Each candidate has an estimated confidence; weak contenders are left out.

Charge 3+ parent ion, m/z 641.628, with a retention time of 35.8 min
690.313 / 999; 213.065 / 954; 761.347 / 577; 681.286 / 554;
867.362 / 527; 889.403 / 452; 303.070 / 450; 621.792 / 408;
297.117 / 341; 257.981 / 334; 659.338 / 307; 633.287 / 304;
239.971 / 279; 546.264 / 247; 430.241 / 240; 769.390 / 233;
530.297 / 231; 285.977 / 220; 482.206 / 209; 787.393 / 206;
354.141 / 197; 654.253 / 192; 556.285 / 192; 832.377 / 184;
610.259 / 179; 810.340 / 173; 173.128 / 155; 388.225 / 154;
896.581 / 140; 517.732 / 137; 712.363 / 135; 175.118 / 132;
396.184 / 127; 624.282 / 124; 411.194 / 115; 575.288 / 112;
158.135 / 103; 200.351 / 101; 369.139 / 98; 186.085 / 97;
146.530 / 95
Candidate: (pyro)-QGQGQQAPGAGAGAAGSGEQGR
Assignment confidence: 0.99
Matched intensity: 45%
Bond coverage: 12 of 21
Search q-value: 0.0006
Taxon: Chlamydomonas reinhardtii
Neutral mass: 1921.862 Da
Matched peaks:
m/z 175.12: y1
m/z 186.09: int. GQ
m/z 297.12: b3
m/z 354.14: b4
m/z 411.19: int. PGAGAG
m/z 482.21: b5
m/z 546.26: y5
m/z 610.26: b6
m/z 621.79: y15++
m/z 633.29: y6
m/z 681.29: b7
m/z 690.31: y7
m/z 761.35: y8
m/z 832.38: y9
m/z 889.40: y10

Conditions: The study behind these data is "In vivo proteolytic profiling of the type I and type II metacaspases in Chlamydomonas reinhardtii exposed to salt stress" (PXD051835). The material is from Chlamydomonas reinhardtii. Protein cleavage by trypsin. The measurements were made on Q Exactive HF.